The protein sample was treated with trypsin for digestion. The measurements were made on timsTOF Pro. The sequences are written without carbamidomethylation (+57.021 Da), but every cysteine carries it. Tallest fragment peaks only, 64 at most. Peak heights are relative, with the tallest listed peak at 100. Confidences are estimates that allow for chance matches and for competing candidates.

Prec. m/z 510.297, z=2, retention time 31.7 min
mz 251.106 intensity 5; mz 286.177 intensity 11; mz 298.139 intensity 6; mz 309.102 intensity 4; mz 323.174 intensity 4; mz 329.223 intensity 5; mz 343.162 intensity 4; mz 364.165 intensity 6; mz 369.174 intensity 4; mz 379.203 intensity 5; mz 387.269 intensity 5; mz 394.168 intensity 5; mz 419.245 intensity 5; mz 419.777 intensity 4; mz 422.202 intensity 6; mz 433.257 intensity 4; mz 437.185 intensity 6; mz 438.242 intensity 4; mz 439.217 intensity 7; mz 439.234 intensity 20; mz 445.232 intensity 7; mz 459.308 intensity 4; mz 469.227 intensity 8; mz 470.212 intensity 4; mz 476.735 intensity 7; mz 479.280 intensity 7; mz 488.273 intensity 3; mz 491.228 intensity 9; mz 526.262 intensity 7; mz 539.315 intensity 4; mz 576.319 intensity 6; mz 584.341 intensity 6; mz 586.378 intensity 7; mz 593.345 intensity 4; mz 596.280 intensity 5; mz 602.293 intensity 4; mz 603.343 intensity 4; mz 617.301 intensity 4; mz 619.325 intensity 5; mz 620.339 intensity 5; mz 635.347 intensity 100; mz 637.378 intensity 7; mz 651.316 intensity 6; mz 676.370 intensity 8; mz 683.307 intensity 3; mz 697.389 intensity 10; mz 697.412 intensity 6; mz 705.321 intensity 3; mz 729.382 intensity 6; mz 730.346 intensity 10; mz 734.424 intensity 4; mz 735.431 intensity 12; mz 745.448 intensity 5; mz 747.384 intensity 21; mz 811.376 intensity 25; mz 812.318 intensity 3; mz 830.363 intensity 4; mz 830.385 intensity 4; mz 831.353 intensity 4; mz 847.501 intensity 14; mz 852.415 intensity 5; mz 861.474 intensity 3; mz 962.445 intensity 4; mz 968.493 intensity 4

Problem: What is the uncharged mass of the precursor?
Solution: 1018.579 Da, the result of (m/z minus 1.00728) times 2.

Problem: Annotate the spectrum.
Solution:
439.234  y3
635.347  y5
734.424  y6
847.501  y7
286.177  b3
422.202  y3-NH3

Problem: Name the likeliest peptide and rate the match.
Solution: TALVPVYTR [very likely, 95%]

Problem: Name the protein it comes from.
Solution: ABC transporter, periplasmic component (CCNA_02275, A0A0H3C9E9), residues 75 to 83.

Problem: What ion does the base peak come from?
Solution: The peak at m/z 635.347 comes from y5, that is, the last 5 residues (PVYTR), charge 1+.